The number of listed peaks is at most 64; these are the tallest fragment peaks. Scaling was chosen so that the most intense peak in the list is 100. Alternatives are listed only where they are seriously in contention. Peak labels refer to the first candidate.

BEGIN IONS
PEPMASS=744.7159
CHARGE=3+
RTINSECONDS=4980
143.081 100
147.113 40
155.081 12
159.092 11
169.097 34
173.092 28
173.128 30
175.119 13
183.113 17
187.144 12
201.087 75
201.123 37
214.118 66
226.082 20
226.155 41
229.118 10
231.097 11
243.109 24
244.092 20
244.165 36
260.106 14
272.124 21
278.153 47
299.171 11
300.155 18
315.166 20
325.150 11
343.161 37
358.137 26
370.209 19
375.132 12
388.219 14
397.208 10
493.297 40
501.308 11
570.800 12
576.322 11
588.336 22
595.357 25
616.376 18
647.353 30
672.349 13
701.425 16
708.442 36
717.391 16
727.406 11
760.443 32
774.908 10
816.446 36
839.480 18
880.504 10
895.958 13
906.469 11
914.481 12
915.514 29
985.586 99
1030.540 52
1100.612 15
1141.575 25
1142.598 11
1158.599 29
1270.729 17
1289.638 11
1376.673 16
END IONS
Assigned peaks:
mz,ion
147.113,y1 +K
278.153,y2 +M
576.322,y5 +NAI
647.353,y6 +A
760.443,y7 +I
985.586,y9 +PK
493.297,y9(2+)
1100.612,y10 +D
1270.729,y12 +GL
717.391,y13(2+) +Y
774.908,y14(2+) +D
895.958,y16(2+) +NQ
143.081,b2 +AA
214.118,b3 +A
343.161,b4 +E
325.150,b4-H2O
315.166,a4
272.124,internal AAE
299.171,internal IAN
300.155,internal AEV
358.137,internal NQD
370.209,internal IANA
595.357,internal PKIANA
Proposed peptide: AAAEVNQDYGLDPKIANAIMK - 0.99
Monoisotopic mass: 2231.1256 Da | Error: +0.1 ppm | Matched intensity: 45% | Cleavages seen: 14 of 20 | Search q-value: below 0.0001 | Precursor neutral mass: 2231.126 Da
Probably co-isolated: ISMQDVDLSLGSPK, 2+, precursor 745.38. Ions: b2 201.123, y2 244.165, y4 388.219, y6 588.336, y8 816.446, y9 915.514, y10 1030.540, y11 1158.599, y12 1289.638, y13 1376.673

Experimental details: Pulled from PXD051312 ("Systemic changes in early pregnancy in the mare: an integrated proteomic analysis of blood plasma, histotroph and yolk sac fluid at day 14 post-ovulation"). Sample from Equus caballus. Digestion of the proteins employed trypsin. The data were collected using HCD fragmentation.